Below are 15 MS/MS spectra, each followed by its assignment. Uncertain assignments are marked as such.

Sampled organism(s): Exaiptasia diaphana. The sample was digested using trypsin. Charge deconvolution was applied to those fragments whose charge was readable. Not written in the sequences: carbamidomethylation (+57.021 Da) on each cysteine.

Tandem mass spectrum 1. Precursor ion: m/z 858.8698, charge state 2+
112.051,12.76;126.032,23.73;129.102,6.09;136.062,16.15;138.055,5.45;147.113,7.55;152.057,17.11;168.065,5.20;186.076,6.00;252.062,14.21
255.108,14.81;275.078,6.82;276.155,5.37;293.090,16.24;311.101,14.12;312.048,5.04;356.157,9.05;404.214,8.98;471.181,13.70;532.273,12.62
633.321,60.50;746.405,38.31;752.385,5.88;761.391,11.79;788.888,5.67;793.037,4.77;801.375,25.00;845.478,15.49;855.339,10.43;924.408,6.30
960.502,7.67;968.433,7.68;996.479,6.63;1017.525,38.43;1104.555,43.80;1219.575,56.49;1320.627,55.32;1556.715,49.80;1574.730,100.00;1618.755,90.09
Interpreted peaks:
- y1, 147.113
- y2, 276.155
- y3, 404.214
- y4, 532.273
- y5, 633.321
- y6, 746.405
- y7, 845.478
- y8, 960.502
- y9, 1017.525
- y10, 1104.555
- y11, 1219.575
- y12, 1320.627
- y1-H2O, 129.102
Best candidate: TS[+79.9663]QTDSGDVITQQEK
Match probability: 0.60
Lower-ranked matches: T[+79.9663]SQTDSGDVITQQEK, probability 0.40
Positional isomers that this scan does not fully resolve.
From protein: SCP domain-containing protein (A0A913XJ03)

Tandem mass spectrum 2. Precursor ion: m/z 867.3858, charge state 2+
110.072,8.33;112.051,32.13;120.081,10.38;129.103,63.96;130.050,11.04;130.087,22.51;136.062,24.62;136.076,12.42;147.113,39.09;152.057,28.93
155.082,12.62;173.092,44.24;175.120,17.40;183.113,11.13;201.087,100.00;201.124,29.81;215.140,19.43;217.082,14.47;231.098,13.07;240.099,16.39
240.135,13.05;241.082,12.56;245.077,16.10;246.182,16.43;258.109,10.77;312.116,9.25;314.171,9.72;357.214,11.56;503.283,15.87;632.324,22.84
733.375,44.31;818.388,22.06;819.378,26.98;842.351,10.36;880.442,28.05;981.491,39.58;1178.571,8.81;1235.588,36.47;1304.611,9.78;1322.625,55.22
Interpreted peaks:
- y1, 147.113
- y2, 246.182
- y4, 503.283
- y5, 632.324
- y6, 733.375
- y7, 880.442
- y8, 981.491
- b2, 201.087
- b3, 314.171
- y1-H2O, 129.103
- y1-NH3, 130.087
- y3-H2O, 357.214
- y10-H3PO4, 1178.571
- y11-H3PO4, 1235.588
- y12-H3PO4, 1322.625
- a2, 173.092
- internal IS-H2O, 183.113
- internal IS, 201.124
- internal TE, 231.098
- internal EQ-H2O, 240.099
- internal EQ, 258.109
- Imm-F, 120.081
Best candidate: AEISGS[+79.9663]QTFTEQEVK
Match probability: 0.98
Lower-ranked matches: none in contention
Mods: phosphorylation on S6 | Share of listed intensity explained: 68% | From protein: LIM zinc-binding domain-containing protein (A0A913WS59)

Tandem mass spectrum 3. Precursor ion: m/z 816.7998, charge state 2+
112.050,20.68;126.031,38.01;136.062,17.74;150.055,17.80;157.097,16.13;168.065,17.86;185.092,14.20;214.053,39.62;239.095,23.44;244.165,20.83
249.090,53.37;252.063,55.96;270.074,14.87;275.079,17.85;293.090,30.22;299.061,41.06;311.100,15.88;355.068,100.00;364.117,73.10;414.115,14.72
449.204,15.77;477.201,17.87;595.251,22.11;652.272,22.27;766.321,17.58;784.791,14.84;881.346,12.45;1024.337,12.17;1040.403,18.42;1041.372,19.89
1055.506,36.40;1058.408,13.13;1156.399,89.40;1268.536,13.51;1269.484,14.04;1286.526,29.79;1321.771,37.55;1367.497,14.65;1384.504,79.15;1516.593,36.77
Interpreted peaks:
- y2, 244.165
- y5, 595.251
- y6, 652.272
- y7, 766.321
- y8, 881.346
- y9, 1041.372
- y10, 1156.399
- y11, 1269.484
- y12, 1384.504
- b2, 249.090
- b3, 364.117
- b4, 477.201
- y9-NH3, 1024.337
- y12-H3PO4, 1286.526
- y12-NH3, 1367.497
- b2-CH4SO, 185.092
- a4, 449.204
Best candidate: TM[+15.9949]DLDCDNGPSS[+79.9663]PK
Match probability: 0.90
Lower-ranked matches: TM[+15.9949]DLDCDNGPS[+79.9663]SPK, probability 0.10
Positional isomers that this scan does not fully resolve.
Mods: oxidation on M2 and phosphorylation on S12 | Share of listed intensity explained: 45%

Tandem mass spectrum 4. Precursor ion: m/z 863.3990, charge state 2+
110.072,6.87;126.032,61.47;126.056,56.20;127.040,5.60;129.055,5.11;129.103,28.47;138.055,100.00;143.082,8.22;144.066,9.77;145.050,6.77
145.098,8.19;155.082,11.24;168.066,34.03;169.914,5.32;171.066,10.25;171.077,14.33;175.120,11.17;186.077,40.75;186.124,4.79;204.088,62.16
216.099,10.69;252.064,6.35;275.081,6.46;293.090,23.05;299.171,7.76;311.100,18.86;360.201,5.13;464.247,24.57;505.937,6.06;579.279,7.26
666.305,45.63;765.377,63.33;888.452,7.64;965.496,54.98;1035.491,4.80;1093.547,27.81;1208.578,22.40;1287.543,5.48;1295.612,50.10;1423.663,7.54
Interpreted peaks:
- y1, 175.120
- y4, 464.247
- y5, 579.279
- y6, 666.305
- y7, 765.377
- y9, 965.496
- y10, 1093.547
- y11, 1208.578
- y12, 1295.612
- y14, 1423.663
- internal TGG, 216.099
Best candidate: GSTGGASDQTVVSDTTSR
Match probability: 0.99
Lower-ranked matches: none in contention
Mods: none | Share of listed intensity explained: 36% | From protein: Uncharacterized protein (A0A913XQA7)

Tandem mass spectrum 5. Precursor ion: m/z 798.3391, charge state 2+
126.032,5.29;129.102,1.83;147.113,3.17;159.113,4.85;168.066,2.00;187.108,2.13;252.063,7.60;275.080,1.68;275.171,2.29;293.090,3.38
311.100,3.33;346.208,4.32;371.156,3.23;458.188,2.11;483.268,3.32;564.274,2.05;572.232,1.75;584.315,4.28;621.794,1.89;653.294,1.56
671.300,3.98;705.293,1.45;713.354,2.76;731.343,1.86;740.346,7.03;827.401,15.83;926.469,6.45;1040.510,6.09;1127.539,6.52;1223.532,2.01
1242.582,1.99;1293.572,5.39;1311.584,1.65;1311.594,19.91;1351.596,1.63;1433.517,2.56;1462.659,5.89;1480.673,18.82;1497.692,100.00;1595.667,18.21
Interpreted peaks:
- y1, 147.113
- y2, 275.171
- y3, 346.208
- y4, 483.268
- y5, 584.315
- y6, 713.354
- y7, 827.401
- y8, 926.469
- y9, 1040.510
- y10, 1127.539
- y10^2, 564.274
- y11, 1242.582
- y11^2, 621.794
- y12^2, 705.293
- b2, 187.108
- y1-H2O, 129.102
- y12-H3PO4, 1311.594
- b4-H3PO4, 371.156
- b5-H3PO4, 458.188
- b6-H3PO4, 572.232
- b7-H3PO4, 671.300
- b12-H3PO4, 1223.532
- b13-H3PO4, 1351.596
- a2, 159.113
- parent, 1595.667
Best candidate: SVS[+79.9663]DSNVNETHAQK
Match probability: 0.98
Lower-ranked matches: none in contention
Mods: phosphorylation on S3 | Share of listed intensity explained: 42% | From protein: 1-phosphatidylinositol-3-phosphate 5-kinase (A0A913YPW0)

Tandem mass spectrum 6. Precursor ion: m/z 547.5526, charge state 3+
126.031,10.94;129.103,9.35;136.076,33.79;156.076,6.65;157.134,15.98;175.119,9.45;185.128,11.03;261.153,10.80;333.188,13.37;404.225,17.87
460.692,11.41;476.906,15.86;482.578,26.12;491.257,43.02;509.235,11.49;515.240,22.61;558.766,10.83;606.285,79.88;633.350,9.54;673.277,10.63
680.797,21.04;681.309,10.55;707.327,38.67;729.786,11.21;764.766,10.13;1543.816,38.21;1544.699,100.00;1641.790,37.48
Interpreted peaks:
- y1, 175.119
- y3, 333.188
- y4, 404.225
- y5, 491.257
- y6, 606.285
- y7, 707.327
- b7-H3PO4, 673.277
- Imm-Y, 136.076
Best candidate: SS[+79.9663]GKDTDYTDSASAR
Match probability: 0.40
Lower-ranked matches: S[+79.9663]SGKDTDYTDSASAR, probability 0.40; SSGKDT[+79.9663]DYTDSASAR, probability 0.15
Positional isomers that this scan does not fully resolve.

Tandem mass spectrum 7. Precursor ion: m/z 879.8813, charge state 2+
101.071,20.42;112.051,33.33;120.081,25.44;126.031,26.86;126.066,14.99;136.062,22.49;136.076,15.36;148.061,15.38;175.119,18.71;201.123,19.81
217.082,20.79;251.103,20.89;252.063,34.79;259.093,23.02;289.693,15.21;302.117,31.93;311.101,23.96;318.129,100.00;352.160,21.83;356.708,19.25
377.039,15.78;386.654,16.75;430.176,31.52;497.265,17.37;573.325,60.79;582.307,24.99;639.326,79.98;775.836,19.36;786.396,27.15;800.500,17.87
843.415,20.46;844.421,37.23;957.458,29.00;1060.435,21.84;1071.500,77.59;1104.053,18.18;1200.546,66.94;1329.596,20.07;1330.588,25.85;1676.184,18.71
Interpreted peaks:
- y1, 175.119
- y4, 582.307
- y5, 639.326
- y6, 786.396
- y7, 843.415
- y8, 957.458
- y9, 1071.500
- y10, 1200.546
- y11, 1329.596
- b2, 302.117
- b3, 430.176
- internal EE, 259.093
- Imm-Q, 101.071
- Imm-F, 120.081
- Imm-Y, 136.076
- y11 M+1, 1330.588
Best candidate: [+42.0106]-MQQEENNGFGPFYR
Match probability: 0.99
Lower-ranked matches: none in contention
Mods: acetylation on the N-terminus | Share of listed intensity explained: 46%

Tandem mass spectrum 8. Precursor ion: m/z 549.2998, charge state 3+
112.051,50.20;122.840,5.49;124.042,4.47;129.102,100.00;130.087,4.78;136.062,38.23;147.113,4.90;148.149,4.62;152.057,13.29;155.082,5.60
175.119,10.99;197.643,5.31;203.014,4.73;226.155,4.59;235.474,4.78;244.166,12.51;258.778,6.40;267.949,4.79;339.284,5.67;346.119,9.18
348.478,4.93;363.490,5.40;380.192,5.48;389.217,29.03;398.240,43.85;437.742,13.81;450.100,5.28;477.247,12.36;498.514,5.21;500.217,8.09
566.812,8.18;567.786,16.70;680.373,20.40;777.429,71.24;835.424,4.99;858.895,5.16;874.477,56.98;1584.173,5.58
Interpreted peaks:
- y1, 147.113
- y2, 244.166
- y4, 398.240
- y7, 680.373
- y8, 777.429
- y8^2, 389.217
- y9, 874.477
- y9^2, 437.742
- y1-H2O, 129.102
- y1-NH3, 130.087
- y2-H2O, 226.155
- internal PG, 155.082
- internal CQG, 346.119
- internal PGPQ, 380.192
- internal PPGPQ, 477.247
Best candidate: KACQGVKPPGPQPGPK
Match probability: 0.90
Lower-ranked matches: none in contention
Mods: only the fixed ones | Share of listed intensity explained: 63% | From protein: VWFA domain-containing protein (A0A913XQ42)

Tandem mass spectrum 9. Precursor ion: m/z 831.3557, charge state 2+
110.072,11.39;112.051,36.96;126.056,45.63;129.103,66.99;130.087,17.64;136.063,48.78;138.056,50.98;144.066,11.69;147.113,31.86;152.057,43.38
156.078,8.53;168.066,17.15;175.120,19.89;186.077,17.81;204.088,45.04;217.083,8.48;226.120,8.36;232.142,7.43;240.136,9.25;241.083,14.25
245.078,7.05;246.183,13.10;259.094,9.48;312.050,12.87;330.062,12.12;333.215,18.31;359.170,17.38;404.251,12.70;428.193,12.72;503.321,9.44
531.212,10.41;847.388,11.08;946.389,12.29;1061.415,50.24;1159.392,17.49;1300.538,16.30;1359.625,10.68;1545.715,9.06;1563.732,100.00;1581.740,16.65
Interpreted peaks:
- y1, 147.113
- y2, 246.183
- y3, 333.215
- y4, 404.251
- y5, 503.321
- b3, 359.170
- b11, 1159.392
- y1-H2O, 129.103
- y1-NH3, 130.087
- b4-H3PO4, 428.193
- b10-H3PO4, 946.389
- b11-H3PO4, 1061.415
- b11-H3PO4^2, 531.212
Best candidate: RSDS[+79.9663]SSTAGDDVASVK
Match probability: 0.55
Lower-ranked matches: RSDSSS[+79.9663]TAGDDVASVK, probability 0.15; RSDSS[+79.9663]STAGDDVASVK, probability 0.15; RSDSSST[+79.9663]AGDDVASVK, probability 0.10
Positional isomers that this scan does not fully resolve.

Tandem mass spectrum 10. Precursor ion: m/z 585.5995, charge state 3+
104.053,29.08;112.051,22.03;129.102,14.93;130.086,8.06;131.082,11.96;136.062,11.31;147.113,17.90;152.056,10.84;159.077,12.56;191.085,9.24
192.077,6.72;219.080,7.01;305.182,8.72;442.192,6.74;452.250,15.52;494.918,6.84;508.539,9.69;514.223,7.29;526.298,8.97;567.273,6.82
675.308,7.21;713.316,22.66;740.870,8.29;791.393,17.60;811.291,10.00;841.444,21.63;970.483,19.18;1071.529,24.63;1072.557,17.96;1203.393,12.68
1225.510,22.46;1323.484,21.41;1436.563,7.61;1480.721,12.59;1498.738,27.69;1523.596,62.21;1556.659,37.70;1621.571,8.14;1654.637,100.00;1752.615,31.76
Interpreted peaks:
- y1, 147.113
- y4, 526.298
- y7, 841.444
- y8, 970.483
- y9, 1071.529
- b2, 159.077
- y1-H2O, 129.102
- y1-NH3, 130.086
- y14-H3PO4, 1498.738
- a2, 131.082
Best candidate: ASSS[+79.9663]GTLTESDIHLEK
Match probability: 0.40
Lower-ranked matches: ASS[+79.9663]SGTLTESDIHLEK, probability 0.40; ASSSGT[+79.9663]LTESDIHLEK, probability 0.10
Positional isomers that this scan does not fully resolve.
From protein: Uncharacterized protein (A0A913YJ84)

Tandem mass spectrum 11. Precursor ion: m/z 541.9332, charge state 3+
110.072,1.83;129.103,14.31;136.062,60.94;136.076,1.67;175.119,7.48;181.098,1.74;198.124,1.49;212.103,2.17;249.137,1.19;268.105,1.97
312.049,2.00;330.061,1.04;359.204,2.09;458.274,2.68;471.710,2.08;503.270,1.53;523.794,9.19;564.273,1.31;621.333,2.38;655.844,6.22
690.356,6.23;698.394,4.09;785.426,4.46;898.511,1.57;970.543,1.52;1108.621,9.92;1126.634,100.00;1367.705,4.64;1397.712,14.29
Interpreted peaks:
- y1, 175.119
- y3, 359.204
- y4, 458.274
- y10, 1126.634
- y11^2, 621.333
- y6-NH3, 698.394
- y7-NH3, 785.426
- y8-NH3, 898.511
- y10-H2O, 1108.621
- y12-H3PO4^2, 655.844
- y13-H3PO4, 1397.712
- b2-H2O, 198.124
- internal PN, 212.103
Best candidate: KSS[+79.9663]DPNLSTRVPSR
Match probability: 0.90
Lower-ranked matches: KS[+79.9663]SDPNLSTRVPSR, probability 0.05
Positional isomers that this scan does not fully resolve.
Mods: phosphorylation on S3 | Share of listed intensity explained: 58% | From protein: Uncharacterized protein (A0A913Y5J5)

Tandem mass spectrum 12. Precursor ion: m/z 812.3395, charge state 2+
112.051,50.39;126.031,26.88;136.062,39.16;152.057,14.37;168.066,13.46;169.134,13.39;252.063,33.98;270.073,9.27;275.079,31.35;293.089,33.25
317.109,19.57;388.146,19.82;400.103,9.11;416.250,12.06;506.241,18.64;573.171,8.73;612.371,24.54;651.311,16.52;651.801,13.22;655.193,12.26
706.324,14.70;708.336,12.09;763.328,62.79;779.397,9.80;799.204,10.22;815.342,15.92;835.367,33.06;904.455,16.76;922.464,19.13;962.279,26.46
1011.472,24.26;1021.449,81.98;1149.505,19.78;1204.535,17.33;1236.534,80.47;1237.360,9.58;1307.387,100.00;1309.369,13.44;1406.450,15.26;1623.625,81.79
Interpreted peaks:
- y4, 506.241
- y6, 706.324
- y7, 835.367
- y8, 1021.449
- y9, 1149.505
- y10, 1236.534
- b3, 317.109
- b4, 388.146
Best candidate: DSNASQWEAETEEK
Match probability: 0.99
Lower-ranked matches: none in contention
Mods: none | Share of listed intensity explained: 27% | From protein: Tropomyosin (A0A913WTM8)

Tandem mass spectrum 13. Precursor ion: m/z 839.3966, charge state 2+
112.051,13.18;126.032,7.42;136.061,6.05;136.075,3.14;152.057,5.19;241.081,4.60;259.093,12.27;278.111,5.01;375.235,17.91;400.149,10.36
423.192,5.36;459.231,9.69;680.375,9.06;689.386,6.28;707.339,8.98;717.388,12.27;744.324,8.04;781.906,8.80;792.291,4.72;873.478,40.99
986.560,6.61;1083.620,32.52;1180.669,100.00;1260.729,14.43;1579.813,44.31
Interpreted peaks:
- y3, 375.235
- y6, 717.388
- y8, 873.478
- y9, 986.560
- y10, 1083.620
- y11, 1180.669
- b4-H3PO4, 400.149
- b7-H3PO4, 707.339
Best candidate: SDQS[+79.9663]PPLGVDNISLR
Match probability: 0.85
Lower-ranked matches: S[+79.9663]DQSPPLGVDNISLR, probability 0.10
Positional isomers that this scan does not fully resolve.
Mods: phosphorylation on S4 | Share of listed intensity explained: 58% | From protein: Uncharacterized protein (A0A913XF57)

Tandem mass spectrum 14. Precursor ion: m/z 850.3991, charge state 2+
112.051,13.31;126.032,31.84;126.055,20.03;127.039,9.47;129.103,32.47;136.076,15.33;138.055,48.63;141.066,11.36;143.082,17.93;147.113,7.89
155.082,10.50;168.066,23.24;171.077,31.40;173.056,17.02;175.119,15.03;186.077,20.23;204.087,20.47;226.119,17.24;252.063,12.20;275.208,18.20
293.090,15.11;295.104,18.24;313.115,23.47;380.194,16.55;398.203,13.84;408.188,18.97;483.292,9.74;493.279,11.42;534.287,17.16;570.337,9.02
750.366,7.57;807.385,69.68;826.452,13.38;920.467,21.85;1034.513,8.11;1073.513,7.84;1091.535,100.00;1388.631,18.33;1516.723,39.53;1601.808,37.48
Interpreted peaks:
- y1, 147.113
- y2, 275.208
- y5, 534.287
- y7, 750.366
- y8, 807.385
- y9, 920.467
- y10, 1034.513
- y11, 1091.535
- y1-H2O, 129.103
- b5-H3PO4, 398.203
Best candidate: LS[+79.9663]AGSIGNIGSEGSDKK
Match probability: 0.55
Lower-ranked matches: LSAGS[+79.9663]IGNIGSEGSDKK, probability 0.40
Positional isomers that this scan does not fully resolve.

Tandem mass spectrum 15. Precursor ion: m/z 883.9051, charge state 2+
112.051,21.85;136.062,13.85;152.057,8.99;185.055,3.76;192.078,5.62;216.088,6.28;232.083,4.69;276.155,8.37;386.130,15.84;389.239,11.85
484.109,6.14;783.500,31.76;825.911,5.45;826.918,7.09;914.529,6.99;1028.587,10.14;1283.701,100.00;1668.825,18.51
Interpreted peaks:
- y2, 276.155
- y3, 389.239
- y7, 783.500
- y8, 914.529
- y9, 1028.587
- y12, 1283.701
- b4, 484.109
- b4-H3PO4, 386.130
Best candidate: S[+79.9663]NSDPGTNMPLALLEK
Match probability: 0.70
Lower-ranked matches: SNS[+79.9663]DPGTNMPLALLEK, probability 0.20
Positional isomers that this scan does not fully resolve.
From protein: Uncharacterized protein (A0A913YUD1)